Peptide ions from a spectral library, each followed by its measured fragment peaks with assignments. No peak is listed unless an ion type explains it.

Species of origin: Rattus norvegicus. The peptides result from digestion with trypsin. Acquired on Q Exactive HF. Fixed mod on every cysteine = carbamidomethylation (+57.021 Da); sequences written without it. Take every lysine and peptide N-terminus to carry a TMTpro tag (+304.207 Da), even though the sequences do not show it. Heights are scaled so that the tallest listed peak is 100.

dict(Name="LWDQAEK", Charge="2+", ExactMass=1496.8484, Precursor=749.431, peaks=[(305.214, 22.5, "whole tag"), (390.303, 18.2, "a1"), (418.298, 41.5, "b1"), (451.320, 25.3, "y1"), (576.383, 4.6, "a2"), (580.362, 15.8, "y2"), (604.378, 10.9, "b2"), (651.400, 17.4, "y3"), (719.405, 46.7, "b3"), (761.448, 4.6, "y4-H2O"), (762.431, 11.3, "y4-NH3"), (779.458, 24.3, "y4"), (819.469, 4.6, "a4"), (847.463, 21.5, "b4"), (894.485, 18.9, "y5"), (918.500, 15.8, "b5"), (1047.543, 19.6, "b6"), (1080.565, 26.6, "y6"), (1497.855, 100.0, "precursor")])
Chance of being right: 99%